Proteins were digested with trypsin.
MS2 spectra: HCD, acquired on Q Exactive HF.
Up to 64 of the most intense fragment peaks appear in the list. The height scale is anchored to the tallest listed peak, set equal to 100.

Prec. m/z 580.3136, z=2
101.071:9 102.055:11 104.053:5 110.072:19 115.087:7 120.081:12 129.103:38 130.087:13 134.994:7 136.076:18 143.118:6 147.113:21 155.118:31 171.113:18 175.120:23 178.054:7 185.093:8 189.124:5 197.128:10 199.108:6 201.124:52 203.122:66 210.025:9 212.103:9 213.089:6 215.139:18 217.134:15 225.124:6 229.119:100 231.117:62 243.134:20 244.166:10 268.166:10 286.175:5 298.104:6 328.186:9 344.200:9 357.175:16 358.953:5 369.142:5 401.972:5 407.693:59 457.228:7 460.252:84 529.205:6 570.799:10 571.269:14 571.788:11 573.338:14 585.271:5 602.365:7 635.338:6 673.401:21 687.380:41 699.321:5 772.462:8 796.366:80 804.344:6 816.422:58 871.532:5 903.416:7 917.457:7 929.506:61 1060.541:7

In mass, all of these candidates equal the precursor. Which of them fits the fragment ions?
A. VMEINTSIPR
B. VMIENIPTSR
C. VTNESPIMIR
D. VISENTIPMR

Which one? B, VMIENIPTSR.

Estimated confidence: 99%
Fragment assignments:
imm(E) 102.055
imm(M) 104.053
y1 175.120
a2 203.122
b2 231.117
b3 344.200
int IEN 357.175
y4 460.252
y5 573.338
y6 687.380
y7 816.422
y8 929.506
y9 1060.541